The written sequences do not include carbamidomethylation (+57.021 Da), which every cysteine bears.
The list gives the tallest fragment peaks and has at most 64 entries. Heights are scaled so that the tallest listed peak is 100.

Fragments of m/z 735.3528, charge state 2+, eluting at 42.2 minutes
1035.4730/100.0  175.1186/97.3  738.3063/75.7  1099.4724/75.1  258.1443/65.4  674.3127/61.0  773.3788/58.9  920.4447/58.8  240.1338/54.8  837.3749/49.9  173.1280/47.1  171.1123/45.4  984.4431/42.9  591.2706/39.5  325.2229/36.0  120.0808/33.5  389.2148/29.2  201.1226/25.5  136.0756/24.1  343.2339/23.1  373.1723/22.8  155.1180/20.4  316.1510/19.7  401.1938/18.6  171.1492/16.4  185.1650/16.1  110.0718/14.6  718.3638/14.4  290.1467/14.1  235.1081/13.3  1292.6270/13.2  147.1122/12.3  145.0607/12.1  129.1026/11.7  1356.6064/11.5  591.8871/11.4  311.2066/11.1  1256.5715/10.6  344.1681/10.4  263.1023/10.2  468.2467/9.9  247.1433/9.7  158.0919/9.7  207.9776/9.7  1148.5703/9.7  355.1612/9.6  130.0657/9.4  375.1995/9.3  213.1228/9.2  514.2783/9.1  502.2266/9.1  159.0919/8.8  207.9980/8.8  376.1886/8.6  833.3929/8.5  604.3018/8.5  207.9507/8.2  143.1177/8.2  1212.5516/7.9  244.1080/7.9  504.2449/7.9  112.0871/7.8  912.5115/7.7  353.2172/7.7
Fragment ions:
- 112.0871: imm R-NH3
- 120.0808: imm F
- 143.1177: a2
- 145.0607: int(GS)
- 158.0919: y1-NH3
- 171.1123: b2
- 173.1280: int(SI-CO)
- 175.1186: y1
- 201.1226: int(SI)
- 235.1081: int(DF-CO)
- 240.1338: b3-H2O
- 247.1433: int(FV)
- 258.1443: b3
- 263.1023: int(DF)
- 290.1467: y2
- 316.1510: int(SID)
- 353.2172: b4-H2O
- 373.1723: int(GSID)
- 376.1886: int(IDF)
- 389.2148: y3
- 468.2467: b5-H2O
- 504.2449: y4
- 591.2706: y5
- 674.3127: y6-CH4SO
- 738.3063: y6
- 773.3788: y7-CH4SO
- 837.3749: y7
- 920.4447: y8-CH4SO
- 984.4431: y8
- 1035.4730: y9-CH4SO
- 1099.4724: y9
- 1212.5516: y10
- 1356.6064: y12
Leading candidate: LGSIDFVM(+15.99)SDVDR, probability 0.99
Chemical formula: C62H100N16O23S
Theoretical neutral mass: 1468.6868 Da
Precursor mass error: +2.9 ppm
Explained intensity: 74%
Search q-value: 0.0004
Cleavage: one end was not made by the enzyme
Stretches of unproven order: none

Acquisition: Enzymatic digestion was performed using trypsin. Spectra were acquired by HCD fragmentation; the instrument was Q Exactive.